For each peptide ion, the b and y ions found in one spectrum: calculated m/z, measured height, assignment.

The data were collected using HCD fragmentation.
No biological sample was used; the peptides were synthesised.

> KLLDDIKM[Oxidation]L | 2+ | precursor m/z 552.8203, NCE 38
<peaks>
{132.102, 7%} "y1"
{242.186, 73%} "b2"
{279.137, 100%} "y2"
{355.270, 33%} "b3"
{407.232, 87%} "y3"
{470.297, 33%} "b4"
{520.316, 20%} "y4"
{585.324, 53%} "b5"
{698.408, 40%} "b6"
{750.370, 13%} "y6"
{826.503, 20%} "b7"
{863.454, 13%} "y7"
</peaks>

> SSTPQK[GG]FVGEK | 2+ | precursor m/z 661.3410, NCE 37
<peaks>
{147.113, 37%} "y1"
{175.071, 18%} "b2"
{276.119, 1%} "b3"
{276.155, 9%} "y2"
{333.177, 60%} "y3"
{411.229, 2%} "y6^2+"
{432.245, 30%} "y4"
{475.259, 3%} "y7^2+"
{501.230, 5%} "b5"
{523.785, 100%} "y8^2+"
{574.309, 7%} "y9^2+"
{579.314, 42%} "y5"
{821.452, 49%} "y6"
{949.510, 24%} "y7"
{1046.563, 74%} "y8"
{1147.611, 3%} "y9"
</peaks>

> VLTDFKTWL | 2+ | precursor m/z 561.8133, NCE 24
<peaks>
{132.102, 7%} "y1"
{213.160, 47%} "b2"
{314.207, 6%} "b3"
{318.181, 3%} "y2"
{429.234, 2%} "b4"
{455.737, 7%} "y7^2+"
{496.266, 2%} "b8^2+"
{512.279, 6%} "y8^2+"
{547.324, 4%} "y4"
{576.303, 1%} "b5"
{694.392, 11%} "y5"
{805.445, 4%} "b7"
{809.419, 14%} "y6"
{910.467, 100%} "y7"
{991.525, 7%} "b8"
{1023.551, 9%} "y8"
</peaks>

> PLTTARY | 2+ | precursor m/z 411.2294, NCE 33
<peaks>
{182.081, 4%} "y1"
{211.144, 14%} "b2"
{312.192, 1%} "b3"
{320.692, 3%} "b6^2+"
{338.182, 2%} "y2"
{409.219, 5%} "y3"
{510.267, 15%} "y4"
{611.315, 100%} "y5"
{724.399, 55%} "y6"
</peaks>

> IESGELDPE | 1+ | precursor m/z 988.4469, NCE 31
<peaks>
{243.134, 34%} "b2"
{245.113, 100%} "y2"
{330.166, 12%} "b3"
{360.140, 18%} "y3"
{387.187, 32%} "b4"
{516.230, 36%} "b5"
{744.341, 37%} "b7"
</peaks>

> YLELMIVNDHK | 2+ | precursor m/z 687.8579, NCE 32
<peaks>
{147.113, 30%} "y1"
{277.155, 100%} "b2"
{284.172, 47%} "y2"
{399.199, 12%} "y3"
{406.197, 69%} "b3"
{428.721, 4%} "y7^2+"
{485.263, 3%} "y8^2+"
{513.242, 32%} "y4"
{519.281, 25%} "b4"
{549.784, 4%} "y9^2+"
{606.326, 29%} "y10^2+"
{612.310, 54%} "y5"
{650.322, 6%} "b5"
{725.394, 63%} "y6"
{856.435, 71%} "y7"
{969.519, 53%} "y8"
{1098.561, 60%} "y9"
{1211.645, 8%} "y10"
</peaks>

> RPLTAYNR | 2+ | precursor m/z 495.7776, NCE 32
<peaks>
{175.119, 44%} "y1"
{254.161, 4%} "b2"
{289.162, 3%} "y2"
{351.700, 1%} "b6^2+"
{367.245, 5%} "b3"
{408.722, 5%} "b7^2+"
{417.727, 18%} "y7^2+"
{452.225, 4%} "y3"
{468.293, 6%} "b4"
{523.262, 6%} "y4"
{539.330, 27%} "b5"
{624.310, 20%} "y5"
{702.393, 23%} "b6"
{737.394, 13%} "y6"
{816.436, 25%} "b7"
{834.447, 100%} "y7"
</peaks>

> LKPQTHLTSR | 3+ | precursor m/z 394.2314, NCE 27
<peaks>
{175.119, 1%} "y1"
{242.186, 6%} "b2"
{262.151, 1%} "y2"
{307.174, 1%} "y5^2+"
{357.698, 2%} "y6^2+"
{363.199, 5%} "y3"
{421.728, 3%} "y7^2+"
{470.254, 100%} "y8^2+"
{476.283, 6%} "y4"
{534.301, 6%} "y9^2+"
{613.342, 7%} "y5"
{714.389, 20%} "y6"
{842.448, 4%} "y7"
</peaks>